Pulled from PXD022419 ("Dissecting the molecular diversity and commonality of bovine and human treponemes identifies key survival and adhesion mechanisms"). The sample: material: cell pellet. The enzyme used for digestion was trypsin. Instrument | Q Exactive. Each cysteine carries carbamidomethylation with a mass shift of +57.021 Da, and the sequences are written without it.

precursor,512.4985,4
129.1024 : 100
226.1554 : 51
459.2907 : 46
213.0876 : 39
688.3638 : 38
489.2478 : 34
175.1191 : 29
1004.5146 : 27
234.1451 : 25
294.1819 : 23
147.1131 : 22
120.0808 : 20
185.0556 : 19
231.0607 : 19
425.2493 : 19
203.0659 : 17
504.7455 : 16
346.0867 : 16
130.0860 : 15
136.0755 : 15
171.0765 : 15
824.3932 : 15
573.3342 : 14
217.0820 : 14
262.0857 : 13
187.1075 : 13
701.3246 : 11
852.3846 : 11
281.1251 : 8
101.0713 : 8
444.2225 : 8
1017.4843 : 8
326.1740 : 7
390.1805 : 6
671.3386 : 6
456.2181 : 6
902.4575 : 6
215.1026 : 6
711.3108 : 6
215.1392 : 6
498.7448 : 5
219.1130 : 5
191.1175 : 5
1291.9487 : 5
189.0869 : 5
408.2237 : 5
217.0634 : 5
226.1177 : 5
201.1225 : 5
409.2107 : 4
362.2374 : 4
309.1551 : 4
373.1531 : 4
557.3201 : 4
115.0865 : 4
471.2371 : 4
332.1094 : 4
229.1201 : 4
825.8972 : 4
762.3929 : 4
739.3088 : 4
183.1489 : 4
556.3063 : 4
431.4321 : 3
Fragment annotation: 129.1024 -> y1-H2O; 130.0860 -> y1-NH3; 147.1131 -> y1; 234.1451 -> y2; 262.0857 -> b2; 332.1094 -> TDD internal; 346.0867 -> DDD internal; 362.2374 -> y3; 373.1531 -> b3-NH3; 390.1805 -> b3; 425.2493 -> b4-CH4SO; 459.2907 -> y4; 471.2371 -> b4-H2O; 489.2478 -> b4; 556.3063 -> y5-NH3; 573.3342 -> y5; 671.3386 -> y6-NH3; 688.3638 -> y6; 701.3246 -> b6; 902.4575 -> y8; 1017.4843 -> y9
Candidate sequences: {"M[Oxidation]NKVPDLTDDDVDNPKSK": "99%"}
Modifications: oxidation on M1 | Chemical formula: C84H139N23O34S | Calculated monoisotopic mass: 2045.9576 Da | Precursor error: +3.6 ppm | Cleavages seen: 12 of 17 | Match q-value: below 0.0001 | Residues whose order the peaks leave open: M1-N2, P5-D6, L7-D9, D11-V12